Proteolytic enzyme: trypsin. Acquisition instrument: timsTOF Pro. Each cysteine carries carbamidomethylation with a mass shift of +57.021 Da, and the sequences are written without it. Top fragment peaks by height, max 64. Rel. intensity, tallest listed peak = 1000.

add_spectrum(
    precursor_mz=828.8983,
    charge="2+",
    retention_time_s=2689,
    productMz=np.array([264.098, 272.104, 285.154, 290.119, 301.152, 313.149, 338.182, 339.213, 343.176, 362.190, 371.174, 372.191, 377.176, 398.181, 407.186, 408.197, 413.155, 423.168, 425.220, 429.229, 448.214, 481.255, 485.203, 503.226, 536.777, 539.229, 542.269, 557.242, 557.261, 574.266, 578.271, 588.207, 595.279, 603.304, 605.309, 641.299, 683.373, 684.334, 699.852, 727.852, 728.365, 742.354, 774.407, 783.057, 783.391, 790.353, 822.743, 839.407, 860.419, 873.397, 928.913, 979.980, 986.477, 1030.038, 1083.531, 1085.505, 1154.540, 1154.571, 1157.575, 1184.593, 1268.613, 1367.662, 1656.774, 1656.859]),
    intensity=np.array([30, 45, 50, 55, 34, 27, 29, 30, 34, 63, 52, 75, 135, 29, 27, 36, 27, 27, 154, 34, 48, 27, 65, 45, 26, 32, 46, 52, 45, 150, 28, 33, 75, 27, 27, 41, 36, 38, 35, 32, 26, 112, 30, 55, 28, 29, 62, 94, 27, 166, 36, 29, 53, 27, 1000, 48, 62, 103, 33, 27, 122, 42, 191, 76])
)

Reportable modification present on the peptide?
No modification to report.

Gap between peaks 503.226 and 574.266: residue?
Delta = 71.040; match: alanine (A) (residue mass 71.037).

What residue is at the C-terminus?
Arginine [R].

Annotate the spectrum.
377.18 y3
448.21 y4
595.28 y5
742.35 y6
873.40 y7
986.48 y8
1083.53 y9
542.27 y9 2+
1154.57 y10
1268.61 y11
684.33 y12 2+
727.85 y13 2+
290.12 b3
503.23 b5
574.27 b6
1367.66 b13
272.10 b3-H2O
371.17 b4-H2O
557.24 b6-NH3
285.15 int. VNA
301.15 int. SVN
372.19 int. SVNA

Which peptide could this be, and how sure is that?
AMSVNAPIMFFASDR (confidence 0.99)

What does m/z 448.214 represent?
Identity of m/z 448.214: y4 - the last 4 residues (ASDR), charge 1+.

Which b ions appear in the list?
b3, b5, b6 and b13.

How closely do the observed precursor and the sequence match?
The expected m/z is 828.8973, making the error +1.2 ppm.

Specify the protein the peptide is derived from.
Peptide chain release factor 3 (prfC, A0A0H3C769), residues 344 to 358.